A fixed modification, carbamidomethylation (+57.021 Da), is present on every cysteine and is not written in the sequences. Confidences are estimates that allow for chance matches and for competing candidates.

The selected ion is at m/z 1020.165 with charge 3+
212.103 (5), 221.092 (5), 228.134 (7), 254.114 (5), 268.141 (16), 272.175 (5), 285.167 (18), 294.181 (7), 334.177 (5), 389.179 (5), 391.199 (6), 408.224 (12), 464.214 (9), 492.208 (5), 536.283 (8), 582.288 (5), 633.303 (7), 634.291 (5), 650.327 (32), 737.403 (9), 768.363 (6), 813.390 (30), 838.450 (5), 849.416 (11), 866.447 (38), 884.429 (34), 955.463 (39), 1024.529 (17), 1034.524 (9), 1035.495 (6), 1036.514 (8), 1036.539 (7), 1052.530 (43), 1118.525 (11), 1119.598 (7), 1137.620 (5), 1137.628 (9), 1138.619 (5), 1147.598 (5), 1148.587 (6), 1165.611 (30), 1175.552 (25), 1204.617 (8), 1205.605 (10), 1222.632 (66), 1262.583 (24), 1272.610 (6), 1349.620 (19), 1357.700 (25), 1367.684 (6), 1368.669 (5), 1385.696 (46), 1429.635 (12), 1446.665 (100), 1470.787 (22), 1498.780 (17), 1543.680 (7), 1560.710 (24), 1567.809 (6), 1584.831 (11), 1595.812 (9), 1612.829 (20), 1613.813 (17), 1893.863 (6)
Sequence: QRPGQGLEWIGRIAPGSGSTYYNEM[+15.9949]FK
Posterior probability: 0.80
Next best: QRPGQGLEWIGRIAP[+15.9949]GSGSTYYNEMFK (0.10)
Positional isomers that this scan does not fully resolve.
Protein: IgM heavy chain variable region (K7TRE7)
Protein positions: 31-57
Observed mass: 3057.473 Da
Fragment matches for the leading candidate:
* 268.141 = b2-NH3
* 285.167 = b2
* 294.181 = y2
* 582.288 = int(PGQGLE)
* 737.403 = b7
* 838.450 = a8
* 849.416 = b8-NH3
* 866.447 = b8
* 1024.529 = a9
* 1034.524 = b9-H2O
* 1035.495 = b9-NH3
* 1052.530 = b9
* 1137.620 = a10
* 1138.619 = a10 M+1
* 1147.598 = b10-H2O
* 1148.587 = b10-NH3
* 1165.611 = b10
* 1204.617 = b11-H2O
* 1205.605 = b11-NH3
* 1222.632 = b11
* 1893.863 = y17

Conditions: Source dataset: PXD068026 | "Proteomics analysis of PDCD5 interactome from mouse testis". The sample was taken from Mus musculus. The sample: material: testis; genotype: wild type; extract: PDCD5 immunoprecipitate. The digestion used trypsin. The mass spectrometer used for acquisition was Q Exactive Plus. Processing: isotope clusters collapsed and converted to charge 1; other peaks left as measured.